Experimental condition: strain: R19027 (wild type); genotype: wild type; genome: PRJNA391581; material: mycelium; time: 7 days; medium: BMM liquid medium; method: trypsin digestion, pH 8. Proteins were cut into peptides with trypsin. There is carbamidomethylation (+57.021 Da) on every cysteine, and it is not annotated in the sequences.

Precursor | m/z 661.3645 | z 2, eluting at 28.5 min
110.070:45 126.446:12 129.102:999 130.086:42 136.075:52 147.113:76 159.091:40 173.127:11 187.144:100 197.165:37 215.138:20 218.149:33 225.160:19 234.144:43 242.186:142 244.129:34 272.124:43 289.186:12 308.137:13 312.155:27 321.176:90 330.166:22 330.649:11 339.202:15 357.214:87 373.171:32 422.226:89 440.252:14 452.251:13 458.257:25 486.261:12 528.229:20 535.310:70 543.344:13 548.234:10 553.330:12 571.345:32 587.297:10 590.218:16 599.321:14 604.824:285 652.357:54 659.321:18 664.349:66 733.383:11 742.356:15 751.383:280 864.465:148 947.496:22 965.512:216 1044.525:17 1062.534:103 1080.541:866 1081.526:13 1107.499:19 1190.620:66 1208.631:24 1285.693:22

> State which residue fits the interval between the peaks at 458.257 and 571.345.
The residue mass of leucine or isoleucine (L/I) is 113.084, which matches the gap of 113.088.

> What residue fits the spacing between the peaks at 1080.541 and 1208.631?
Spacing 128.090 -> lysine (K), residue mass 128.095.

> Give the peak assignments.
129.102 y1-H2O
130.086 y1-NH3
147.113 y1
187.144 internal-TL-CO
215.138 internal-TL
225.160 b2-NH3
234.144 y2
242.186 b2
244.129 internal-KD
312.155 internal-DTL-H2O
321.176 y3
330.166 internal-DTL
339.202 b3-H2O
357.214 b3
422.226 y4
440.252 b4-H2O
458.257 b4
535.310 y5
553.330 b5-H2O
571.345 b5
604.824 y11^2+
652.357 p-H2O^2+
664.349 y6
751.383 y7
864.465 y8
947.496 y9-H2O
965.512 y9
1062.534 y10-H2O
1080.541 y10
1190.620 y11-H2O
1208.631 y11

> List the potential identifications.
LKDTLSELTSSK
Assignment confidence: confident

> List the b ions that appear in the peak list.
b2, b3, b4 and b5.

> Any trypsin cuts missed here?
Missed cleavage count: 1; located after K2.